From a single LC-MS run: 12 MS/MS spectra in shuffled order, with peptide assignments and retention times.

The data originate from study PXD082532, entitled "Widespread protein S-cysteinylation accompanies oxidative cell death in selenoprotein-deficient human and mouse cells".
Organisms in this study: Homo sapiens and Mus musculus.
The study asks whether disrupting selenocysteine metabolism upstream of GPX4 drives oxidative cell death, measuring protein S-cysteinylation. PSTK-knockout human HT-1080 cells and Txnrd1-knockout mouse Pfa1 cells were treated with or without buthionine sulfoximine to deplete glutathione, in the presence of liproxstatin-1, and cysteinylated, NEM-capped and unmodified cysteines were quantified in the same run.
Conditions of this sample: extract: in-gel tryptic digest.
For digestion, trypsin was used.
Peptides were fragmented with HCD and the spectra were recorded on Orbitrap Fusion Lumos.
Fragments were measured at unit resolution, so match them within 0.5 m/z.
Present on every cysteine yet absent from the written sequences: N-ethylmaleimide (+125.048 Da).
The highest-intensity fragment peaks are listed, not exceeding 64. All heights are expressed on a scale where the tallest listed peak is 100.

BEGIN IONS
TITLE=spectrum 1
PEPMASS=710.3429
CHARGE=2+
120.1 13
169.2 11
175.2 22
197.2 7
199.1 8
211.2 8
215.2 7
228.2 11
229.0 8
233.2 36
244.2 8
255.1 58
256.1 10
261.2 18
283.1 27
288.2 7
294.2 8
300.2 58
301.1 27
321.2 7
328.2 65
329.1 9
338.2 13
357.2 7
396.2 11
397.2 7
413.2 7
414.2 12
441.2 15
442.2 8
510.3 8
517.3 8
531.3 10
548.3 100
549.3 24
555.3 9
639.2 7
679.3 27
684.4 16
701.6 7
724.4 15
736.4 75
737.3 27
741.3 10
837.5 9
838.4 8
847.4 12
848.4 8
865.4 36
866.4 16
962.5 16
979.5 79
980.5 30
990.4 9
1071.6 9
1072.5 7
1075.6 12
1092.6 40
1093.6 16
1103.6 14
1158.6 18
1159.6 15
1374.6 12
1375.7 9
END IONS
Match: CVLNEGMPIYR
Est. probability: 99%
Other possibilities: -
Identified fragments:
| m/z | ion |
|---|---|
| 175.2 | y1 |
| 338.2 | y2 |
| 548.3 | y4 |
| 679.3 | y5 |
| 736.4 | y6 |
| 865.4 | y7 |
| 979.5 | y8 |
| 1092.6 | y9 |
| 328.2 | b2 |
| 441.2 | b3 |
| 555.3 | b4 |
| 684.4 | b5 |
| 741.3 | b6 |
| 321.2 | y2-NH3 |
| 531.3 | y4-NH3 |
| 847.4 | y7-H2O |
| 962.5 | y8-NH3 |
| 1075.6 | y9-NH3 |
| 724.4 | b6-NH3 |
| 300.2 | a2 |
| 413.2 | a3 |
| 549.3 | y4 isotope |
| 737.3 | y6 isotope |
| 866.4 | y7 isotope |
| 980.5 | y8 isotope |
| 1093.6 | y9 isotope |
tR = 94.4 min

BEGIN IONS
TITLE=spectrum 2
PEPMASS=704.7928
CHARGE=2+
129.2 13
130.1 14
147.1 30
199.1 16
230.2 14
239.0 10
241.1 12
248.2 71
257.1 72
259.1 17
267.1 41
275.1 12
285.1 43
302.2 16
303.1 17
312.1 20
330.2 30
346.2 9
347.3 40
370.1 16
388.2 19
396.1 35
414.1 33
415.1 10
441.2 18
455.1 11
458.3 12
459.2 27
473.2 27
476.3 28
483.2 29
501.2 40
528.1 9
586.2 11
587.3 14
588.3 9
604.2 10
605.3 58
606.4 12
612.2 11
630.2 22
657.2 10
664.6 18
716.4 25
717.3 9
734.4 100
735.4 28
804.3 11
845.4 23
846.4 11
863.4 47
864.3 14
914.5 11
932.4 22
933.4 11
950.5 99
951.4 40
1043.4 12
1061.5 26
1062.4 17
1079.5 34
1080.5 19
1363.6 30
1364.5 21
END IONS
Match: CTESEEEEVTK
Est. probability: 99%
Other possibilities: -
Identified fragments:
| m/z | ion |
|---|---|
| 147.1 | y1 |
| 248.2 | y2 |
| 347.3 | y3 |
| 476.3 | y4 |
| 605.3 | y5 |
| 303.1 | y5 2+ |
| 734.4 | y6 |
| 863.4 | y7 |
| 950.5 | y8 |
| 1079.5 | y9 |
| 330.2 | b2 |
| 459.2 | b3 |
| 804.3 | b6 |
| 129.2 | y1-H2O |
| 130.1 | y1-NH3 |
| 230.2 | y2-H2O |
| 458.3 | y4-H2O |
| 587.3 | y5-H2O |
| 716.4 | y6-H2O |
| 845.4 | y7-H2O |
| 932.4 | y8-H2O |
| 1061.5 | y9-H2O |
| 312.1 | b2-H2O |
| 441.2 | b3-H2O |
| 528.1 | b4-H2O |
| 657.2 | b5-H2O |
| 302.2 | a2 |
| 606.4 | y5 isotope |
| 735.4 | y6 isotope |
| 864.3 | y7 isotope |
| 951.4 | y8 isotope |
| 1080.5 | y9 isotope |
tR = 31.8 min

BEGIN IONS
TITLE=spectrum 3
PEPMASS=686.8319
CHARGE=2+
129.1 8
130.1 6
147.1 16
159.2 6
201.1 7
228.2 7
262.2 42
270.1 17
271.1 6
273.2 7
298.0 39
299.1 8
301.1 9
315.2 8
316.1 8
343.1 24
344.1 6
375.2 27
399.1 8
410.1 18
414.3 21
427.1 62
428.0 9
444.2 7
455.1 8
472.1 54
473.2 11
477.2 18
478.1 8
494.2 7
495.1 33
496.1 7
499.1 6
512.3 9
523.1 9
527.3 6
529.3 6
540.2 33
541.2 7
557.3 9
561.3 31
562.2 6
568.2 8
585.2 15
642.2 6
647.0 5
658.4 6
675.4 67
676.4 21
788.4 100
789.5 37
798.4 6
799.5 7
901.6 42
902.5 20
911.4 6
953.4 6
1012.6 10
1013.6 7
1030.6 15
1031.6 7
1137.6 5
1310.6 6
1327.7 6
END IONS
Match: CNEIINWLDK
Est. probability: 99%
Other possibilities: -
Identified fragments:
| m/z | ion |
|---|---|
| 147.1 | y1 |
| 262.2 | y2 |
| 375.2 | y3 |
| 561.3 | y4 |
| 675.4 | y5 |
| 788.4 | y6 |
| 901.6 | y7 |
| 1030.6 | y8 |
| 343.1 | b2 |
| 472.1 | b3 |
| 585.2 | b4 |
| 129.1 | y1-H2O |
| 658.4 | y5-NH3 |
| 1012.6 | y8-H2O |
| 455.1 | b3-NH3 |
| 568.2 | b4-NH3 |
| 201.1 | a1 |
| 315.2 | a2 |
| 444.2 | a3 |
| 557.3 | a4 |
| 159.2 | W immonium |
| 473.2 | b3 isotope |
| 562.2 | y4 isotope |
| 676.4 | y5 isotope |
| 789.5 | y6 isotope |
| 902.5 | y7 isotope |
| 1031.6 | y8 isotope |
tR = 111.4 min

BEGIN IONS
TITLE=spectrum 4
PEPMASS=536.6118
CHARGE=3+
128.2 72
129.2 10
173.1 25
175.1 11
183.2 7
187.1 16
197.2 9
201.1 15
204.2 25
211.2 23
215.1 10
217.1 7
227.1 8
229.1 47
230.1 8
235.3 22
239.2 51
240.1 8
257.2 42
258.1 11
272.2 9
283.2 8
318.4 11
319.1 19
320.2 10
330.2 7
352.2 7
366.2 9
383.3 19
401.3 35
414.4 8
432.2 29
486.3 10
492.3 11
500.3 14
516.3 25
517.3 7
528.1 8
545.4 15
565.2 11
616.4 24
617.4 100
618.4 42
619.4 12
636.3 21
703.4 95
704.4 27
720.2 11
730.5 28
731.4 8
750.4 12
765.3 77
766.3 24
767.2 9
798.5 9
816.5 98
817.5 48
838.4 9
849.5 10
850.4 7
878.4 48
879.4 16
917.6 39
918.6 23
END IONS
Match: CQHAAEIITDLLR
Est. probability: 99%
Other possibilities: -
Identified fragments:
| m/z | ion |
|---|---|
| 175.1 | y1 |
| 401.3 | y3 |
| 516.3 | y4 |
| 617.4 | y5 |
| 730.5 | y6 |
| 565.2 | b4 |
| 283.2 | b4 2+ |
| 636.3 | b5 |
| 765.3 | b6 |
| 878.4 | b7 |
| 201.1 | a1 |
| 383.3 | b6 2+ or y3-H2O |
| 517.3 | y4 isotope |
| 618.4 | y5 isotope |
| 731.4 | y6 isotope |
| 766.3 | b6 isotope |
| 879.4 | b7 isotope |
tR = 109.1 min

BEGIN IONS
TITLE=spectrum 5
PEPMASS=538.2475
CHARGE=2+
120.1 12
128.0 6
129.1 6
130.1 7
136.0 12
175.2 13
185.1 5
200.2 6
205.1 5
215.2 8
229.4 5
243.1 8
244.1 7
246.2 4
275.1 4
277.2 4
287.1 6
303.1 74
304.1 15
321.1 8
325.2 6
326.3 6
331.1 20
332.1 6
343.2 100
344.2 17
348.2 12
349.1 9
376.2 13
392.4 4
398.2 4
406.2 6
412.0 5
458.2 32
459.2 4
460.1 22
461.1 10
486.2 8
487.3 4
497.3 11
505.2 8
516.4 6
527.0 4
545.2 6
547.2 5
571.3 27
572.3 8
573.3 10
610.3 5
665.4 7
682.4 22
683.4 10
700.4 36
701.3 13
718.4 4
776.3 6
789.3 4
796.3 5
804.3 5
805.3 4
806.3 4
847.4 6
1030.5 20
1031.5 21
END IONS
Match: CFELDPAR
Est. probability: 99%
Other possibilities: -
Identified fragments:
| m/z | ion |
|---|---|
| 175.2 | y1 |
| 246.2 | y2 |
| 343.2 | y3 |
| 458.2 | y4 |
| 571.3 | y5 |
| 700.4 | y6 |
| 376.2 | b2 |
| 505.2 | b3 |
| 325.2 | y3-H2O |
| 682.4 | y6-H2O |
| 348.2 | a2 |
| 120.1 | F immonium |
| 459.2 | y4 isotope |
| 572.3 | y5 isotope |
| 701.3 | y6 isotope |
tR = 83.7 min

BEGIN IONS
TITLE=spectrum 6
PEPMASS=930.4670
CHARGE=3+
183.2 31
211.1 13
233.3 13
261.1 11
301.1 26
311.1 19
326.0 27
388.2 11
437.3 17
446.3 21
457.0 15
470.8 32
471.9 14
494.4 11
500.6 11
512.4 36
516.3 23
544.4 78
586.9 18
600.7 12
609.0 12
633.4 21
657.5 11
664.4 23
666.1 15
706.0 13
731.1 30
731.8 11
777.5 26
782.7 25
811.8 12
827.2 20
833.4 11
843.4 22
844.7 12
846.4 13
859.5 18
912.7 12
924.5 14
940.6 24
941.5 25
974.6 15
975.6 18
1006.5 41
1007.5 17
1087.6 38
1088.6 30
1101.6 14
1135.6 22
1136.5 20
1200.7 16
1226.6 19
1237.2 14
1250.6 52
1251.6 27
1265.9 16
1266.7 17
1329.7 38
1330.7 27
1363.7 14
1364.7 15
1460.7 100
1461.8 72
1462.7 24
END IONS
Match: KHGLEVIYM(+15.99)IEPIDEYCVQQLK
Est. probability: 99%
Other possibilities: -
Identified fragments:
| m/z | ion |
|---|---|
| 388.2 | y3 |
| 516.3 | y4 |
| 843.4 | y6 |
| 1006.5 | y7 |
| 1135.6 | y8 |
| 1250.6 | y9 |
| 1363.7 | y10 |
| 1460.7 | y11 |
| 731.1 | y11 2+ |
| 664.4 | b6 |
| 777.5 | b7 |
| 940.6 | b8 |
| 470.8 | b8 2+ |
| 1087.6 | b9 |
| 544.4 | b9 2+ |
| 1200.7 | b10 |
| 1329.7 | b11 |
| 1265.9 | b20 2+ |
| 924.5 | parent-H2O 3+ |
| 1007.5 | y7 isotope |
| 1088.6 | b9 isotope |
| 1136.5 | y8 isotope |
| 1251.6 | y9 isotope |
| 1330.7 | b11 isotope |
| 1364.7 | y10 isotope |
| 1461.8 | y11 isotope |
tR = 98.4 min

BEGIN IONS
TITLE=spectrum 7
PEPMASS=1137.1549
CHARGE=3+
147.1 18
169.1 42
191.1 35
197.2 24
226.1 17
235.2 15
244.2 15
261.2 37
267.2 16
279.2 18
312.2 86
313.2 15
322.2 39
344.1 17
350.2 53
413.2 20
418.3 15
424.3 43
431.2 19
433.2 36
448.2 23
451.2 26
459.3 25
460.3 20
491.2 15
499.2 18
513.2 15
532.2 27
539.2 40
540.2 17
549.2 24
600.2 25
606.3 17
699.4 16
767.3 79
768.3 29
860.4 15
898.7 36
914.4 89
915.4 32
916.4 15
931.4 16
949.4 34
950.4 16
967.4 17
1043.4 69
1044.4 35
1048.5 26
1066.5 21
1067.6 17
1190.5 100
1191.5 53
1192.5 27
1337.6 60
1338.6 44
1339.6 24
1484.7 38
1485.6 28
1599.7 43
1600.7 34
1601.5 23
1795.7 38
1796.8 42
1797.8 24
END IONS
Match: YWTVGSDSAVTSSGDTPVDFFFEFCDYNK
Est. probability: 99%
Other possibilities: -
Identified fragments:
| m/z | ion |
|---|---|
| 147.1 | y1 |
| 261.2 | y2 |
| 424.3 | y3 |
| 539.2 | y4 |
| 767.3 | y5 |
| 914.4 | y6 |
| 1043.4 | y7 |
| 1190.5 | y8 |
| 1337.6 | y9 |
| 1484.7 | y10 |
| 1599.7 | y11 |
| 1795.7 | y13 |
| 350.2 | b2 |
| 451.2 | b3 |
| 226.1 | b3 2+ |
| 967.4 | b9 |
| 1066.5 | b10 |
| 244.2 | y2-NH3 |
| 433.2 | b3-H2O |
| 532.2 | b4-H2O |
| 1048.5 | b10-H2O |
| 322.2 | a2 |
| 540.2 | y4 isotope |
| 768.3 | y5 isotope |
| 915.4 | y6 isotope |
| 1044.4 | y7 isotope |
| 1067.6 | b10 isotope |
| 1191.5 | y8 isotope |
| 1338.6 | y9 isotope |
| 1485.6 | y10 isotope |
| 1600.7 | y11 isotope |
| 1796.8 | y13 isotope |
tR = 127.8 min

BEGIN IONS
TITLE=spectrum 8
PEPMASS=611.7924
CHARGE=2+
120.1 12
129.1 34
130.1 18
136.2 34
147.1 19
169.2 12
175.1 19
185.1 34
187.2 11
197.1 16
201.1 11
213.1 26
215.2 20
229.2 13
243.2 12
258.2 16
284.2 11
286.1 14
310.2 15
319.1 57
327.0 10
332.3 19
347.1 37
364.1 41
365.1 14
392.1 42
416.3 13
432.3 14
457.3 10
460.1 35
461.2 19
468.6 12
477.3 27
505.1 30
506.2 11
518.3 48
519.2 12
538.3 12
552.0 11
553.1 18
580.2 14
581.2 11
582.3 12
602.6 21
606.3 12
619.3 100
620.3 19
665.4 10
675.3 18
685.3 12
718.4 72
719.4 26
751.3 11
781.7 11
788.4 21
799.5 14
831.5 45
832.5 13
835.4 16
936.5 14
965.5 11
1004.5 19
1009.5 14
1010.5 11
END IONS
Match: CYLVTGEGQK
Est. probability: 99%
Other possibilities: -
Identified fragments:
| m/z | ion |
|---|---|
| 147.1 | y1 |
| 332.3 | y3 |
| 518.3 | y5 |
| 619.3 | y6 |
| 310.2 | y6 2+ |
| 718.4 | y7 |
| 831.5 | y8 |
| 416.3 | y8 2+ |
| 392.1 | b2 |
| 505.1 | b3 |
| 129.1 | y1-H2O |
| 258.2 | y2-NH3 |
| 201.1 | a1 |
| 364.1 | a2 |
| 477.3 | a3 |
| 136.2 | Y immonium |
| 506.2 | b3 isotope |
| 519.2 | y5 isotope |
| 620.3 | y6 isotope |
| 719.4 | y7 isotope |
| 832.5 | y8 isotope |
tR = 58.7 min

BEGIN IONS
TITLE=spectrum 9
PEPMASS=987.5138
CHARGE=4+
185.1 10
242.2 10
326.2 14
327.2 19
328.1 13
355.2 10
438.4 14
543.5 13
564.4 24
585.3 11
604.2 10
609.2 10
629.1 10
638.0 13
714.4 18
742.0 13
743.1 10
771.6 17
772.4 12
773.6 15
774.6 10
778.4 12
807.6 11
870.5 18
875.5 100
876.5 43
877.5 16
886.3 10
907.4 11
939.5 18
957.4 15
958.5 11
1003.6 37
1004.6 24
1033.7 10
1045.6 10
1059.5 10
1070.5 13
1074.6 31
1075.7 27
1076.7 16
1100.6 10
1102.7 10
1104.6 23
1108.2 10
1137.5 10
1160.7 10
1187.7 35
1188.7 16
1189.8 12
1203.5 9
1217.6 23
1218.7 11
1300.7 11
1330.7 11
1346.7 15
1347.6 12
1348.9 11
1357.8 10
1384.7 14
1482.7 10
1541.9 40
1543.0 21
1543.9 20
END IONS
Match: DVLKEEGVSFLINTFEGGGCGQPSGILAQPTLLYLR
Est. probability: 99%
Other possibilities: -
Identified fragments:
| m/z | ion |
|---|---|
| 564.4 | y4 |
| 778.4 | y6 |
| 875.5 | y7 |
| 1003.6 | y8 |
| 1074.6 | y9 |
| 1187.7 | y10 |
| 1300.7 | y11 |
| 1357.8 | y12 |
| 1541.9 | y14 |
| 585.3 | b5 |
| 714.4 | b6 |
| 870.5 | b8 |
| 957.4 | b9 |
| 1104.6 | b10 |
| 1217.6 | b11 |
| 1330.7 | b12 |
| 773.6 | b14 2+ |
| 1203.5 | b22 2+ |
| 939.5 | b9-H2O |
| 438.4 | y7 2+ or b4-H2O |
| 771.6 | y14 2+ or b7 |
| 876.5 | y7 isotope |
| 1004.6 | y8 isotope |
| 1075.7 | y9 isotope |
| 1188.7 | y10 isotope |
| 1218.7 | b11 isotope |
| 1543.0 | y14 isotope |
tR = 127.1 min

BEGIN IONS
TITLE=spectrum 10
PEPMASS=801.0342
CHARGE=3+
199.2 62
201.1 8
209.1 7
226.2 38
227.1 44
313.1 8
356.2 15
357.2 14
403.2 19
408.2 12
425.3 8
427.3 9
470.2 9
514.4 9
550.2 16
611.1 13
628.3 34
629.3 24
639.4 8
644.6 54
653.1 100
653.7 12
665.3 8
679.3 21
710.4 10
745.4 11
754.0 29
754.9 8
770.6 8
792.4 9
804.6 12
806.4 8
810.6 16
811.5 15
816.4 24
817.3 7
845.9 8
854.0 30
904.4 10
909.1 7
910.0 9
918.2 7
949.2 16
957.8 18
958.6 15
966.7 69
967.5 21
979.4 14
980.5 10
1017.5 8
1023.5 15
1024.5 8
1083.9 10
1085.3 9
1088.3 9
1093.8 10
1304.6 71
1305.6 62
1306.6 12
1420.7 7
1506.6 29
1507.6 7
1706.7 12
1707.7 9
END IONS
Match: ILENPQSLSDPNNYHEFCR
Est. probability: 99%
Other possibilities: -
Identified fragments:
| m/z | ion |
|---|---|
| 403.2 | y2 |
| 550.2 | y3 |
| 679.3 | y4 |
| 816.4 | y5 |
| 979.4 | y6 |
| 1304.6 | y9 |
| 653.1 | y9 2+ |
| 710.4 | y10 2+ |
| 1506.6 | y11 |
| 754.0 | y11 2+ |
| 810.6 | y12 2+ |
| 1706.7 | y13 |
| 854.0 | y13 2+ |
| 966.7 | y15 2+ |
| 644.6 | y15 3+ |
| 1023.5 | y16 2+ |
| 1088.3 | y17 2+ |
| 227.1 | b2 |
| 356.2 | b3 |
| 470.2 | b4 |
| 909.1 | y14-H2O 2+ |
| 209.1 | b2-H2O |
| 199.2 | a2 |
| 817.3 | y5 isotope |
| 980.5 | y6 isotope |
| 1305.6 | y9 isotope |
| 1507.6 | y11 isotope |
| 1707.7 | y13 isotope |
tR = 78.5 min

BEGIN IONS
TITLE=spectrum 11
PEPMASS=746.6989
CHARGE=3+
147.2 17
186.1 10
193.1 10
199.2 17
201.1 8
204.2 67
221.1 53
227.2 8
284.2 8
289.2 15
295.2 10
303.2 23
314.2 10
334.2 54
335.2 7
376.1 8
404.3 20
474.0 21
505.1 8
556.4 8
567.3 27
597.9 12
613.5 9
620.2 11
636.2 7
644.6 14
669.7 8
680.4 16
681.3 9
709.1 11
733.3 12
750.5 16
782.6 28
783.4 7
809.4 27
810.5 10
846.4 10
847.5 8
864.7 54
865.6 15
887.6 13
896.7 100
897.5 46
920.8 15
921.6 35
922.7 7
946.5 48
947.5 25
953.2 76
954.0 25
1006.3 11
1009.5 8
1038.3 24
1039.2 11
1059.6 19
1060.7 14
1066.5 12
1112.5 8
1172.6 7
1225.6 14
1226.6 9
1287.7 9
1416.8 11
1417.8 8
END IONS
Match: YGIICM(+15.99)EDLIHEIYTVGK
Est. probability: 99%
Other possibilities: -
Identified fragments:
| m/z | ion |
|---|---|
| 147.2 | y1 |
| 204.2 | y2 |
| 303.2 | y3 |
| 404.3 | y4 |
| 567.3 | y5 |
| 284.2 | y5 2+ |
| 680.4 | y6 |
| 809.4 | y7 |
| 946.5 | y8 |
| 474.0 | y8 2+ |
| 1059.6 | y9 |
| 1172.6 | y10 |
| 1287.7 | y11 |
| 644.6 | y11 2+ |
| 1416.8 | y12 |
| 709.1 | y12 2+ |
| 782.6 | y13 2+ |
| 896.7 | y14 2+ |
| 953.2 | y15 2+ |
| 1009.5 | y16 2+ |
| 1038.3 | y17 2+ |
| 221.1 | b2 |
| 334.2 | b3 |
| 1066.5 | b8 |
| 186.1 | y2-H2O |
| 887.6 | y14-H2O 2+ |
| 193.1 | a2 |
| 810.5 | y7 isotope |
| 947.5 | y8 isotope |
| 1060.7 | y9 isotope |
| 1417.8 | y12 isotope |
tR = 104.9 min

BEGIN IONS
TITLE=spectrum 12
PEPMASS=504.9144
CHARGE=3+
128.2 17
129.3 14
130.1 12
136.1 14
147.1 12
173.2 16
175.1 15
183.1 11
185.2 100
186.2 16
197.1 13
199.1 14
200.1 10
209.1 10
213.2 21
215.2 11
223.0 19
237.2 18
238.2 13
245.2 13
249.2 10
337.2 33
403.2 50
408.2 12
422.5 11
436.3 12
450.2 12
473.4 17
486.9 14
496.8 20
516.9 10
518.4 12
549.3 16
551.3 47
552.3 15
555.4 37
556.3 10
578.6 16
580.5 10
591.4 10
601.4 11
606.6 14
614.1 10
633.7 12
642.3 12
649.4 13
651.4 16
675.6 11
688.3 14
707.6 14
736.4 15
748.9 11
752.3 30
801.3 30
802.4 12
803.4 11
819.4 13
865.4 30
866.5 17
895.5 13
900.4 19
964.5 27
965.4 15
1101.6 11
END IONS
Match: VIAQHVLSM(+15.99)DCR
Est. probability: 99%
Other possibilities: -
Identified fragments:
| m/z | ion |
|---|---|
| 175.1 | y1 |
| 403.2 | y2 |
| 752.3 | y5 |
| 865.4 | y6 |
| 964.5 | y7 |
| 1101.6 | y8 |
| 551.3 | y8 2+ |
| 707.6 | y11 2+ |
| 213.2 | b2 |
| 549.3 | b5 |
| 185.2 | a2 |
| 866.5 | y6 isotope |
| 965.4 | y7 isotope |
tR = 41.3 min